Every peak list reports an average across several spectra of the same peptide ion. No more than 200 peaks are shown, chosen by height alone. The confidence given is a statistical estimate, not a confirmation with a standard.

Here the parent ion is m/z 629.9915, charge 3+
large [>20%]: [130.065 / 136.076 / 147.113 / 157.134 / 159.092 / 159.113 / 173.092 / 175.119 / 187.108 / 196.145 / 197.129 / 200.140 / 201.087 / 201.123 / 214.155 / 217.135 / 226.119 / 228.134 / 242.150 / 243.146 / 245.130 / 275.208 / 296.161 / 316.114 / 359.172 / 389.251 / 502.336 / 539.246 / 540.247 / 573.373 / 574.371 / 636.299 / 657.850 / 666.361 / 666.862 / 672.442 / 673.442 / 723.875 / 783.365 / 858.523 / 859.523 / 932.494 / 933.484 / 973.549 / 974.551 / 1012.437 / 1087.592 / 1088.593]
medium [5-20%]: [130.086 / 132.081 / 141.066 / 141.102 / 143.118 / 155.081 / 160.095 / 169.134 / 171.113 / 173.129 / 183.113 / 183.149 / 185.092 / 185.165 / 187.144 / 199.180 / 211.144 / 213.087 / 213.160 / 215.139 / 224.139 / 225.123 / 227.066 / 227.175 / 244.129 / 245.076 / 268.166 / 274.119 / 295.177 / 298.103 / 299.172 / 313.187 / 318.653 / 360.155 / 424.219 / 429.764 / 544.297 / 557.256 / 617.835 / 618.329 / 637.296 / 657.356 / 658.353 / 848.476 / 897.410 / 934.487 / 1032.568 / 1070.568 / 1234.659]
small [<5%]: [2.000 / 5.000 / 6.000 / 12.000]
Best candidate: QLAEDPFNN[+0.9840]WVALNKK (very high)
Chemical formula: C86H130N22O26
Monoisotopic mass: 1886.9527 Da
Explained intensity: 73%
Backbone bonds with an ion: 14 of 15
Protein: Small ribosomal subunit protein bS1 (rpsA, P0AG67)
Position in protein: 435-450
Ions assigned:
- 130.086: y_1-17
- 143.118: internal VA-28
- 147.113: y_1
- 159.092: W immonium
- 160.095: W immonium iso1
- 171.113: internal VA
- 173.092: internal AE-28
- 185.092: internal DP-28
- 200.140: internal LN-28
- 201.087: internal AE
- 213.087: internal DP
- 214.155: a_2
- 217.135: internal PF-28
- 224.139: b_2-18
- 225.123: b_2-17
- 227.066: internal ED-18
- 228.134: internal LN
- 242.150: b_2
- 243.146: internal NK
- 245.076: internal ED
- 245.130: internal PF
- 275.208: y_2
- 295.177: b_3-18
- 296.161: b_3-17
- 298.103: internal AED-18
- 299.172: internal ALN
- 313.187: b_3
- 316.114: internal AED
- 359.172: internal PFN
- 360.155: internal DPF
- 389.251: y_3
- 424.219: b_4-18
- 429.764: y_7^2
- 502.336: y_4
- 539.246: b_5-18
- 540.247: b_5-18 iso1
- 544.297: y_9^2
- 557.256: b_5
- 573.373: y_5
- 574.371: y_5 iso1
- 617.835: y_10^2
- 618.329: y_10^2 iso1
- 636.299: b_6-18
- 637.296: b_6-18 iso1
- 657.850: y_11-17^2
- 658.353: y_11-17^2 iso1
- 666.361: y_11^2
- 666.862: y_11^2 iso1
- 672.442: y_6
- 673.442: y_6 iso1
- 723.875: y_12^2
- 783.365: b_7-18
- 858.523: y_7
- 859.523: y_7 iso1
- 897.410: b_8-18
- 973.549: y_8
- 974.551: y_8 iso1
- 1012.437: b_9-18
- 1070.568: y_9-17
- 1087.592: y_9
- 1088.593: y_9 iso1
- 1234.659: y_10

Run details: The sample was prepared from Escherichia coli. Tandem mass spectra were obtained by HCD.